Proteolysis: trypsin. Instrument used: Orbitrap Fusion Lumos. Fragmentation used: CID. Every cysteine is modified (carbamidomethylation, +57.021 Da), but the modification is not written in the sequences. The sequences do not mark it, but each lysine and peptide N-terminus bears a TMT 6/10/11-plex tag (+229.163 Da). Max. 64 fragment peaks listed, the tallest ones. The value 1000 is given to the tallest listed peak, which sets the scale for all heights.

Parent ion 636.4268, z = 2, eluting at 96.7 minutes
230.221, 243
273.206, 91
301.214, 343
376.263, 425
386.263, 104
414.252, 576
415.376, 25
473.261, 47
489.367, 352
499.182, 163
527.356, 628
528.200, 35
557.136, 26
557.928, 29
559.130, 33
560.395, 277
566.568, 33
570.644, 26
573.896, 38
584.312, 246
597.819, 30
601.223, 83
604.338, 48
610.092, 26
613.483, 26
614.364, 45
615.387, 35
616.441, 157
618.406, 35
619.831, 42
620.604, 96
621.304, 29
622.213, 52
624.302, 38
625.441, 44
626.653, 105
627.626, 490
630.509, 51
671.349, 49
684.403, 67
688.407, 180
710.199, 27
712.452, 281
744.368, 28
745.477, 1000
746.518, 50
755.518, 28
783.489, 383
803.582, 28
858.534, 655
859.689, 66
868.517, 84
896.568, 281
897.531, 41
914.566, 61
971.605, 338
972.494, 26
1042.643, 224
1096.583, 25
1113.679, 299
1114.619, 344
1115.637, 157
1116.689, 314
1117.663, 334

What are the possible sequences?
ALLGQALK
Estimated confidence: confident, 99%
Next best: none

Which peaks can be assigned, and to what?
| m/z | ion |
|---|---|
| 745.477 | y_5 |
| 858.534 | y_6 |
| 527.356 | b_3 |
| 376.263 | y_1 |
| 783.489 | b_6 |
| 489.367 | y_2 |
| 301.214 | b_1 |
| 712.452 | b_5 |
| 896.568 | b_7 |
| 560.395 | y_3 |
| 273.206 | a_1 |

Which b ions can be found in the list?
b1, b3, b5, b6 and b7.

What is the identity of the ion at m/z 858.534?
mz=858.534; ion=y_6; description=the last 6 residues (LGQALK), charge 1+